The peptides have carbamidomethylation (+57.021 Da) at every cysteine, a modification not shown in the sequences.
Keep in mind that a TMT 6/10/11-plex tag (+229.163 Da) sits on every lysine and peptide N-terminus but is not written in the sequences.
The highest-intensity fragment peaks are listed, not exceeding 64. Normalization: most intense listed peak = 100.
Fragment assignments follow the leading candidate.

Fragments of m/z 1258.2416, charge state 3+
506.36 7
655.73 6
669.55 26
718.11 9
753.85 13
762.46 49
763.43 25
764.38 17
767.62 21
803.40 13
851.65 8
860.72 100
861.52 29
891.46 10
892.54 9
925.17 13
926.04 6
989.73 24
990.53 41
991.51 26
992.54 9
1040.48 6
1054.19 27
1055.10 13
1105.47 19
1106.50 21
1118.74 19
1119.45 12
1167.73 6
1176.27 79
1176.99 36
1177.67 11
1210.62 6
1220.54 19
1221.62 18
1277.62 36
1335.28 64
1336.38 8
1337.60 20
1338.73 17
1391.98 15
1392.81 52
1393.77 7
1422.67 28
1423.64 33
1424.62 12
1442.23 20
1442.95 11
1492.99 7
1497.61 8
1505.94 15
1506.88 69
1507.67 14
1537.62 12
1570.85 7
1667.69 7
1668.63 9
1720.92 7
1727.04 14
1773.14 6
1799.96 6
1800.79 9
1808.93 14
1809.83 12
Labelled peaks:
mz,ion
762.46,y6
891.46,y7
990.53,y8
1105.47,y9
1220.54,y10
1422.67,y12
1537.62,y13
506.36,b2
1337.60,b7
669.55,b7++
718.11,b8++
767.62,b9++
803.40,b10++
860.72,b11++
925.17,b12++
989.73,b13++
1054.19,b14++
1118.74,b15++
1176.27,b16++
1391.98,b20++
1799.96,b27++
1210.62,b17-H2O++
763.43,y6 iso1
991.51,y8 iso1
1221.62,y10 iso1
1338.73,b7 iso1
Candidate: FEEESKEPVADEEEEDSDDDVEPITEFR, confident
Formula: C155[13C]8H244N34[15N]2O66; Calculated mass: 3771.7052 Da; Mass error: -0.6 ppm; Explained intensity: 50%; Cleavages seen: 17 of 27; From protein: Methylosome subunit pICln (CLNS1A, P54105); Location: 86-113; Protein's organism: Homo sapiens

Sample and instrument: Sample from Homo sapiens. Experimental condition: fraction: 2. Proteolysis was carried out with trypsin. Mass spectrometer Orbitrap Fusion Lumos, fragmentation CID. Fragment m/z values are accurate only to about 0.5.